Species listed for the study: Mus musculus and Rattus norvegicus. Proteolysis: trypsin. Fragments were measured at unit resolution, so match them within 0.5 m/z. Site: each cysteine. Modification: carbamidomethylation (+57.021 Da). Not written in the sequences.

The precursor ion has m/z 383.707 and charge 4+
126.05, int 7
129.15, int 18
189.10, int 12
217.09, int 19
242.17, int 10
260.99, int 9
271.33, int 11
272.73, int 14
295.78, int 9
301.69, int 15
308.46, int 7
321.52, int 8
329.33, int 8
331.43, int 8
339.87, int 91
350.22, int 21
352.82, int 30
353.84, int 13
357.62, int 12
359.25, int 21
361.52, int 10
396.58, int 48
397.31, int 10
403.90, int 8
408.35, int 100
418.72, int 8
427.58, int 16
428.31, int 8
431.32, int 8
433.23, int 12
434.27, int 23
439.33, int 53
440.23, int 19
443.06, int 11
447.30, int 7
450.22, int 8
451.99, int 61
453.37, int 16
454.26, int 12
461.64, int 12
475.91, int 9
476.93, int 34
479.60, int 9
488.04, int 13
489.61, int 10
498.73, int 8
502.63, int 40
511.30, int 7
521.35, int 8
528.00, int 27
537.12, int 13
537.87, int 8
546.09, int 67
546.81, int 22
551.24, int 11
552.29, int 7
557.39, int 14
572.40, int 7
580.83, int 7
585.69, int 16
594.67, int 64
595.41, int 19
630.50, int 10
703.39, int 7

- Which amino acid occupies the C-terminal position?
  The residue is arginine (R).

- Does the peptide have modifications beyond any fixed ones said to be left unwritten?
  The answer is no.

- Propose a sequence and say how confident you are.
  SEKPSTSHHRPLR
Confidence: high
Alternative assignments: none close

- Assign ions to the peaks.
  189.10 is a2; 217.09 is b2; 339.87 is y5^2+; 359.25 is b7^2+; 396.58 is y10^3+; 408.35 is y6^2+; 439.33 is y11^3+; 451.99 is y7^2+; 502.63 is y8^2+; 511.30 is b5-H2O; 546.09 is y9^2+; 594.67 is y10^2+; 630.50 is b6

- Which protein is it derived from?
  Protein spire homolog 1 (Spire1, Q52KF3, Mus musculus), residues 497 to 509.